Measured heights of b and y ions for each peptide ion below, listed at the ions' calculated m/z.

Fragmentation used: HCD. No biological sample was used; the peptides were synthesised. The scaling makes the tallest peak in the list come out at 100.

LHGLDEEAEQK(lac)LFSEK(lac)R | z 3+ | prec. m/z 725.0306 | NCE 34
175.119	24	y1
251.150	16	b2
308.172	5	b3
369.693	3	y5^2+
375.235	24	y2
421.256	4	b4
426.235	2	y6^2+
504.278	14	y3
526.293	2	y7^2+
536.283	8	b5
591.310	59	y4
661.815	9	b11^2+
665.325	11	b6
738.378	100	y5
794.368	23	b7
851.462	67	y6
865.405	23	b8
994.448	19	b9
1051.578	28	y7
1122.506	32	b10
1179.637	9	y8
1308.679	2	y9
1322.622	10	b11
1435.706	2	b12

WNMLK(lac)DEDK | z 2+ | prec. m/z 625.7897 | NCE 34
147.113	60	y1
262.140	35	y2
301.130	55	b2
391.182	23	y3
410.208	7	y6^2+
432.170	13	b3
506.209	62	y4
706.325	93	y5
819.409	85	y6
950.450	100	y7
1064.493	83	y8
1104.467	6	b8

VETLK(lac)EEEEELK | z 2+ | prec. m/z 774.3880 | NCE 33
147.113	61	y1
229.118	78	b2
260.197	25	y2
330.166	61	b3
389.239	13	y3
443.250	8	b4
451.229	10	b7^2+
518.282	22	y4
553.267	13	y8^2+
609.809	6	y9^2+
647.325	21	y5
701.335	2	b11^2+
776.367	36	y6
905.410	85	y7
1105.526	100	y8
1218.610	28	y9
1319.658	41	y10
1448.700	5	y11

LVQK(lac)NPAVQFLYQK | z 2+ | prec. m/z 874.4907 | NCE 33
147.113	10	y1
213.160	16	b2
275.171	8	y2
341.218	23	b3
438.235	21	y3
541.334	13	b4
547.306	5	y9^2+
551.319	14	y4
655.377	6	b5
698.387	17	y5
826.446	20	y6
925.514	15	y7
996.551	6	y8
1093.604	100	y9
1207.647	41	y10
1407.763	17	y11

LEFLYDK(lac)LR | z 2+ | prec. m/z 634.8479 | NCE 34
175.119	16	y1
243.134	67	b2
288.203	5	y2
383.708	2	y5^2+
390.202	18	b3
440.250	1	y6^2+
488.319	28	y3
503.286	1	b4
603.346	30	y4
766.409	100	y5
879.493	51	y6
1026.562	82	y7
1155.604	13	y8

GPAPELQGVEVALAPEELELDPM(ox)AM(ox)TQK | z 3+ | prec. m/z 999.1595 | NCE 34
147.113	17	y1
155.081	11	b2
226.119	9	b3
376.219	17	y3
419.694	15	y7^2+
452.214	10	b5
523.254	15	y4
594.292	17	y5
598.270	30	y10^2+
693.357	19	b7
832.381	9	y14^2+
838.380	100	y7
849.446	22	b9
953.407	51	y8
978.489	59	b10
1066.491	41	y9
1077.557	30	b11
1148.595	48	b12
1195.533	22	y10
1261.679	17	b13
1332.716	47	b14
1437.660	8	y12
1663.755	16	y14

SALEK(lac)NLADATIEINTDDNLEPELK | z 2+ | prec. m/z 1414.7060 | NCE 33
147.113	10	y1
260.197	25	y2
272.160	19	b3
486.292	100	y4
615.335	13	y5
828.428	18	b15^2+
828.446	18	b7
842.462	16	y7
1529.733	17	y13